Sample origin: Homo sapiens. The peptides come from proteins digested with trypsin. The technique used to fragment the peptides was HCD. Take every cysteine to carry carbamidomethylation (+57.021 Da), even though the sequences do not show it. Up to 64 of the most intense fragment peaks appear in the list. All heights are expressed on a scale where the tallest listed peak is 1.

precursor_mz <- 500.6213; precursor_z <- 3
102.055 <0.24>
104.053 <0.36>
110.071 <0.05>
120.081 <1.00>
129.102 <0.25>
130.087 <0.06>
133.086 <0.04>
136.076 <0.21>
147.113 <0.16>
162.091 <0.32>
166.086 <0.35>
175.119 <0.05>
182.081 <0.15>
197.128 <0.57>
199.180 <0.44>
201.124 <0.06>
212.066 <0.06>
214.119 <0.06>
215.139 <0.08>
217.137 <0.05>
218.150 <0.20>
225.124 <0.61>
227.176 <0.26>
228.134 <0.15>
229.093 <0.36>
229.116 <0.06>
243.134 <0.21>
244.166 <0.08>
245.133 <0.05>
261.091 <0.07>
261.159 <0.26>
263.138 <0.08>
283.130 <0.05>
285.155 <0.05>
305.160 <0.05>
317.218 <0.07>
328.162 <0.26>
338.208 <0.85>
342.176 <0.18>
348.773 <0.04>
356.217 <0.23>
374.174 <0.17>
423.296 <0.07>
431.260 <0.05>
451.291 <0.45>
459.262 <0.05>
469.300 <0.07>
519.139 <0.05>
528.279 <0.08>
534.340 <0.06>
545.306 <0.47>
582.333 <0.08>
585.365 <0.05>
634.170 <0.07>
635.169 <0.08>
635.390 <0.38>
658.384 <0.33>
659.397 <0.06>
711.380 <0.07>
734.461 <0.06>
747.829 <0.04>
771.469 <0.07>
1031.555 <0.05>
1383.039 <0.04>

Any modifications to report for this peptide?
Yes. Present: acetylation on the N-terminus.

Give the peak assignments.
147.113  y1
218.150  y2
317.218  y3
431.260  y4
545.306  y5
658.384  y6
771.469  y7
1031.555  y9
243.134  b2
356.217  b3
469.300  b4
129.102  y1-H2O
130.087  y1-NH3
201.124  y2-NH3
528.279  y5-NH3
225.124  b2-H2O
338.208  b3-H2O
451.291  b4-H2O
582.333  b5-H2O
711.380  b6-H2O
215.139  a2
285.155  internal NVA
328.162  internal NNV
342.176  internal INN
374.174  internal IME
102.055  E immonium
104.053  M immonium

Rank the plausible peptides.
[+42.0106]-TVLIMELINNVAK, 99%